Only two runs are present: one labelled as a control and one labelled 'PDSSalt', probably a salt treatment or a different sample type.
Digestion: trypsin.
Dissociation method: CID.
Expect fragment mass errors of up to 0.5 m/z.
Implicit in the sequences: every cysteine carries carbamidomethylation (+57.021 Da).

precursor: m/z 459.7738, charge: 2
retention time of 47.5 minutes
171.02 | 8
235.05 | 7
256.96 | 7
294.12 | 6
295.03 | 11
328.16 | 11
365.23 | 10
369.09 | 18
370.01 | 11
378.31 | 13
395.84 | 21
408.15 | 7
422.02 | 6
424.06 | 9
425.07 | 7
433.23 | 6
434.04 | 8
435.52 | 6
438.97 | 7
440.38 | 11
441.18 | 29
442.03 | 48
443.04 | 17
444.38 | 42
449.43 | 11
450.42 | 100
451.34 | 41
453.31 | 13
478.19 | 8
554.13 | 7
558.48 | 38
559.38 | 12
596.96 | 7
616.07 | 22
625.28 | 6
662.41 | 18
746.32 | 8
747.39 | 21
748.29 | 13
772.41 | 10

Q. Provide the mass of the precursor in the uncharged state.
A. Applying (m/z − 1.00728) × 2 yields 917.533 Da.

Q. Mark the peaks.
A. {"294.12": "y2", "365.23": "y3", "478.19": "y4", "662.41": "y6", "395.84": "y7^2+", "328.16": "b4", "441.18": "b5", "625.28": "b7", "772.41": "b8", "450.42": "p-H2O^2+"}

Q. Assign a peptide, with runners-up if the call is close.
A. GAQALLAFK 0.99

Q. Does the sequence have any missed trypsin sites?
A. Missed cleavages: none.

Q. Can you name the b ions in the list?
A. b4, b5, b7 and b8.

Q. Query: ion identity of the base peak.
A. m/z 450.42 corresponds to p-H2O^2+, i.e. the whole peptide after loss of water.

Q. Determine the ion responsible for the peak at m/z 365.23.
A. The peak at m/z 365.23 is the ion y3, which here means the last 3 residues (AFK), charge 1+.